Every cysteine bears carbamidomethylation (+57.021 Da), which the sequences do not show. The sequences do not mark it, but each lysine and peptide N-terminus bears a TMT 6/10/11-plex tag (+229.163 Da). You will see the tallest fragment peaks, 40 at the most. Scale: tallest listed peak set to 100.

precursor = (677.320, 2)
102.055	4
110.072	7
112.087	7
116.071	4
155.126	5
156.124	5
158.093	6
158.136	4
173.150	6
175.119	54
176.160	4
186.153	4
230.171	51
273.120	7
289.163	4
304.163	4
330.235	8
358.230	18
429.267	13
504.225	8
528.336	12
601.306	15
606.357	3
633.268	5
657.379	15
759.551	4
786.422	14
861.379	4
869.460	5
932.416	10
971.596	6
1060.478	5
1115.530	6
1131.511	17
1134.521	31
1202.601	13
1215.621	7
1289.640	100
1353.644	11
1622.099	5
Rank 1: QAVEEM(ox)MDR (about even); QAVEEMM(ox)DR (less likely)
The site of the modification is ambiguous.
Labelled peaks (first sequence): {"175.12": "y1", "358.23": "b1", "429.27": "b2", "528.34": "b3", "657.38": "b4", "786.42": "b5", "158.09": "y1-17", "273.12": "y2-17", "504.23": "y4-64", "633.27": "y5-64", "861.38": "y7-64", "932.42": "y8-64", "869.46": "b6-64", "1115.53": "b8-64", "330.24": "a1", "1353.64": "parent", "102.06": "immonium E", "112.09": "immonium R-17", "230.17": "cleaved tag"}

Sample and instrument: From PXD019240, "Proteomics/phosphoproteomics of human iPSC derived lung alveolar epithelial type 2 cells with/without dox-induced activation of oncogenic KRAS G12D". Species of origin: Homo sapiens. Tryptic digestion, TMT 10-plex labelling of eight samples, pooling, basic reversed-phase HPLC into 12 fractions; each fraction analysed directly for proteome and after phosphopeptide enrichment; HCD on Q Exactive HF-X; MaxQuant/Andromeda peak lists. Sample details: strain: iPSC line with NKX2-1 GFP and SFTPC tdTomato reporters; material: iPSC-derived alveolar epithelial type 2 cells; genotype: doxycycline-inducible KRAS G12D in AAVS1; extract: whole proteome; tmt mix: doxycycline vs vehicle. Cleavage enzyme: trypsin. Measured on Q Exactive HF-X. These are deconvoluted peaks, so an ion of higher charge, the precursor included, can appear at its 1+ m/z.